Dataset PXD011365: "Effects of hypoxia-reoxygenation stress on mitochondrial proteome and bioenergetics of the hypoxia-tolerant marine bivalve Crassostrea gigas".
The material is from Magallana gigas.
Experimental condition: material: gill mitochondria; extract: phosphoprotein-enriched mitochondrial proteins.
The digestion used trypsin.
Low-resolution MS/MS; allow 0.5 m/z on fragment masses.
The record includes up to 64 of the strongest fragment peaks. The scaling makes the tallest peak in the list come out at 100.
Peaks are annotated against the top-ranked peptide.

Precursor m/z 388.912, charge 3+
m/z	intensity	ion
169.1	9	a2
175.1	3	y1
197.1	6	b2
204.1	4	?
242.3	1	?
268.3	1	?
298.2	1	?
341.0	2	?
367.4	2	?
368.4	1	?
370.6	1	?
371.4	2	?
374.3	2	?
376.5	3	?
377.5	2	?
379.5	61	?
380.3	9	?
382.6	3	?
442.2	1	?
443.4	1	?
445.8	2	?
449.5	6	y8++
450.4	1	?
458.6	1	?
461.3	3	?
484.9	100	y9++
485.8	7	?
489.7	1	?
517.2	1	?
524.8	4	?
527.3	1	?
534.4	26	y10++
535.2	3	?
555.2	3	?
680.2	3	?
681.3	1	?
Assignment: PVAGSLRPIVR
ID confidence: 0.99
Elemental formula: C52H93N17O13
Calculated mass: 1163.7139 Da
Share of listed intensity explained: 54%
Observed mass: 1163.714 Da
Order taken from the database: G4-V10